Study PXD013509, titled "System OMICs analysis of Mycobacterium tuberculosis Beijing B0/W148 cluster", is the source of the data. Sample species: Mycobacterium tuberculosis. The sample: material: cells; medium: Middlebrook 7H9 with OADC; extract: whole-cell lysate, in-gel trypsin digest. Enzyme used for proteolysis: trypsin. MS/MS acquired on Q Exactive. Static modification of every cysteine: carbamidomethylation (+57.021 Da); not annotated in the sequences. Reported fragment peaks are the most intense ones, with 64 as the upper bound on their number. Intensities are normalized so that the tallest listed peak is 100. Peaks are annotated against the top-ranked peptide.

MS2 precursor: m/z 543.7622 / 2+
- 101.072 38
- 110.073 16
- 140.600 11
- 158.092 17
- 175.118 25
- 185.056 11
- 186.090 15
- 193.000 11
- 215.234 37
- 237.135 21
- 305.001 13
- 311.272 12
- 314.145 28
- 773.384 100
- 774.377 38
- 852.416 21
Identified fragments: y1 = 175.118 | y7 = 773.384 | b2 = 186.090 | b3 = 314.145 | a2 = 158.092 | Imm-Q = 101.072
Suggested sequence: NAQPISEGDR - very likely, 90%
Formula: C43H71N15O18 | Precursor mass error: -0.3 ppm | Bond coverage: 3 of 9 | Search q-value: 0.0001 | Protein: Phenolphthiocerol/phthiocerol polyketide synthase subunit B (ppsB, P9WQE5) | Taxon: Mycobacterium tuberculosis | Precursor neutral mass: 1085.510 Da | Order not fixed by the main ion series: N1-A2, P4-D9